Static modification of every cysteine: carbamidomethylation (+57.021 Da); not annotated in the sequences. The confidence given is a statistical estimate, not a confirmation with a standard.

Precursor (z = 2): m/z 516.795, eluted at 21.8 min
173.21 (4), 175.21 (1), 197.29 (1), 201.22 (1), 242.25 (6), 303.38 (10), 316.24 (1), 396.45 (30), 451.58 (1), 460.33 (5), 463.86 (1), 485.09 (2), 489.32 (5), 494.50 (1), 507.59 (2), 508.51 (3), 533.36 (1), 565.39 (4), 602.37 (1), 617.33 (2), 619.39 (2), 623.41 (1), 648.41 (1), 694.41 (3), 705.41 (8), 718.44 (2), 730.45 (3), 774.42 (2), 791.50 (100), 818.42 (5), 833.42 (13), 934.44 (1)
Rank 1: LKPEFDKR
Match probability: 99%
Mods: none
Formula: C47H77N13O13
Calculated monoisotopic mass: 1031.5764 Da
Intensity explained: 73%
Bonds covered: 6 of 7
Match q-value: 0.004
Observed mass: 1031.575 Da
Peak labels:
* 175.21 = y1
* 303.38 = y2
* 565.39 = y4
* 694.41 = y5
* 791.50 = y6
* 396.45 = y6(2+)
* 460.33 = y7(2+)
* 242.25 = b2
* 730.45 = b6
* 774.42 = y6-NH3

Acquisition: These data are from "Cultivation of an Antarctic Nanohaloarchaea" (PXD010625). Sample details: run type: fraction series; organism: Candidatus Nanohaloarchaeum antarcticus with Halorubrum lacusprofundi (enrichment co-culture); material: cells (whole cell protein extract); extract: SDS-PAGE gel slice, in-gel trypsin digest; fraction: gel slice below 52 kDa. Cleaved with trypsin. Acquisition was done on Orbitrap Fusion Lumos. The fragment scans are low resolution (about ±0.5 m/z).